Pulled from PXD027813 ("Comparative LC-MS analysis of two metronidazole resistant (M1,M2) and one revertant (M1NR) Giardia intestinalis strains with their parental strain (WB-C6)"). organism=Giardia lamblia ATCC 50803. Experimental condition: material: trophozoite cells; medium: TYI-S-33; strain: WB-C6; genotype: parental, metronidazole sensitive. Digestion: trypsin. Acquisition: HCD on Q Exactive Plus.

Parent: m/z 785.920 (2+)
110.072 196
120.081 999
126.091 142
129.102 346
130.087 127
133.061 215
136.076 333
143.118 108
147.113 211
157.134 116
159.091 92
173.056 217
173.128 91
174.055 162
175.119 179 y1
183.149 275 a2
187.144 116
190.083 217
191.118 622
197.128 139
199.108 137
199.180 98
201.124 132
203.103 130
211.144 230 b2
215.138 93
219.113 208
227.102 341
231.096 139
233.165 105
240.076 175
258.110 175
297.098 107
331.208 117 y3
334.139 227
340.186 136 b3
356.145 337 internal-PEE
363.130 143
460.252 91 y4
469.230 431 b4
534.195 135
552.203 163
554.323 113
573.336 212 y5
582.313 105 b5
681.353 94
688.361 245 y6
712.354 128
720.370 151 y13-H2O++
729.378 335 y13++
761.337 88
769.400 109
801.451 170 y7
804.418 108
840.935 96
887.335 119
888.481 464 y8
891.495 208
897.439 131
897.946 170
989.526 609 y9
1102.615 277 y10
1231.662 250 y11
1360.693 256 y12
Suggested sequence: LPEELTSLDIEVGR
Conf.: 99%
Runners-up: none in contention
PTMs: none | Formula: C68H115N17O25 | Calculated monoisotopic mass: 1569.8250 Da | Explained intensity: 37% | Protein match: Leucine-rich repeat protein (GL50803_0017198, E2RTP8) | Species: Giardia intestinalis | Stretches of unproven order: V12-G13